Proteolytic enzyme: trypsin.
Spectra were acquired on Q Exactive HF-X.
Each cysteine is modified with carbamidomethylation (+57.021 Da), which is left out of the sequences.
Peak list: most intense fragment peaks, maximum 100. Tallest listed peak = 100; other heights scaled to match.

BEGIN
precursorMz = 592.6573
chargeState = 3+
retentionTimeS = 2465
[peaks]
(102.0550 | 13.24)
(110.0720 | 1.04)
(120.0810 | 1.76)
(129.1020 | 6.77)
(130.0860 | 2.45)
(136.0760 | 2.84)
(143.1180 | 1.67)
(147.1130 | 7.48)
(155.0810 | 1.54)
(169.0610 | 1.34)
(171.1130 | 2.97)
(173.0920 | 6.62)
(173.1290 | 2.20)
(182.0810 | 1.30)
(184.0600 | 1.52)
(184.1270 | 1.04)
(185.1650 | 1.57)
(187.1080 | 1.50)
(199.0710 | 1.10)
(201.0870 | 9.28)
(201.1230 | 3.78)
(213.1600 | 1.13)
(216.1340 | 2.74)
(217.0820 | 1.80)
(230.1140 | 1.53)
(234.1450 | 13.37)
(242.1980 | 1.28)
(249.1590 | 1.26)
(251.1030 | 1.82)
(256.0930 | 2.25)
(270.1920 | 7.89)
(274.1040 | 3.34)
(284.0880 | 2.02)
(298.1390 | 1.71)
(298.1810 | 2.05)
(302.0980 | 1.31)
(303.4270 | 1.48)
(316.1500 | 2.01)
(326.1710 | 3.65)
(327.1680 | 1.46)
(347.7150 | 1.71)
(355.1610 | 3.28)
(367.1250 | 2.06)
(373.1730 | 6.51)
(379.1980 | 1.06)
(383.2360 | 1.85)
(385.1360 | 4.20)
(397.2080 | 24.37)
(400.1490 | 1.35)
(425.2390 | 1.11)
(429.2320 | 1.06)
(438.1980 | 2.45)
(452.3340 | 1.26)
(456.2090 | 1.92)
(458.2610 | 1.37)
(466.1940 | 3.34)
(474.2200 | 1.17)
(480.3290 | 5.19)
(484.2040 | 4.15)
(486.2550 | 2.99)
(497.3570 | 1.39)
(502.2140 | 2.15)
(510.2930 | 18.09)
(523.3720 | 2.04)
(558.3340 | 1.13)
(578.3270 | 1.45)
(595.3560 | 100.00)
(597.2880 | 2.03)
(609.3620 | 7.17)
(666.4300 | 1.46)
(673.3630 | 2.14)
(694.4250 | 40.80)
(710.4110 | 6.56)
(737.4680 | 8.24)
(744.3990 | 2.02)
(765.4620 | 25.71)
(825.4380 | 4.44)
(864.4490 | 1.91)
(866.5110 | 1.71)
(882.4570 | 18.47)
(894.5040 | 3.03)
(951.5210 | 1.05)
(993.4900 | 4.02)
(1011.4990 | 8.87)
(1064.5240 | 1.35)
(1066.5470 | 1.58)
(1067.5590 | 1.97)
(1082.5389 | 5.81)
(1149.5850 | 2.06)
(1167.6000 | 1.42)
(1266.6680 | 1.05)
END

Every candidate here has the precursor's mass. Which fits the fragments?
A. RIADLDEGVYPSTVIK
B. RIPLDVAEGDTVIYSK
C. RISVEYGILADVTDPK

B fits best. b and y ions with a match: 2 for A, 24 for B and 2 for C.

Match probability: 99%
Fragment matches: 147.11 y1; 234.15 y2; 397.21 y3; 510.29 y4; 609.36 y5; 710.41 y6; 825.44 y7; 882.46 y8; 1011.50 y9; 1082.54 y10; 270.19 b2; 184.13 b3++; 480.33 b4; 595.36 b5; 298.18 b5++; 694.43 b6; 347.72 b6++; 765.46 b7; 383.24 b7++; 894.50 b8; 951.52 b9; 1066.55 b10; 1167.60 b11; 1266.67 b12; 129.10 y1-H2O; 130.09 y1-NH3; 216.13 y2-H2O; 379.20 y3-H2O; 864.45 y8-H2O; 993.49 y9-H2O; 1064.52 y10-H2O; 578.33 b5-NH3; 1149.59 b11-H2O; 242.20 a2; 452.33 a4; 666.43 a6; 737.47 a7; 866.51 a8; 143.12 int VA-CO; 171.11 int VA; 173.09 int AE-CO; 173.13 int TV-CO; 185.17 int VI-CO; 199.07 int DT-H2O; 201.09 int AE; 201.12 int TV; 213.16 int VI; 217.08 int DT; 251.10 int YS; 256.09 int GDT-H2O; 274.10 int GDT; 284.09 int EGD-H2O; 298.14 int DTV-H2O; 302.10 int EGD; 316.15 int DTV; 326.17 int PLD; 373.17 int GDTV; 425.24 int PLDV; 429.23 int DTVI; 102.06 immonium E; 136.08 immonium Y; 1067.56 b10 isotope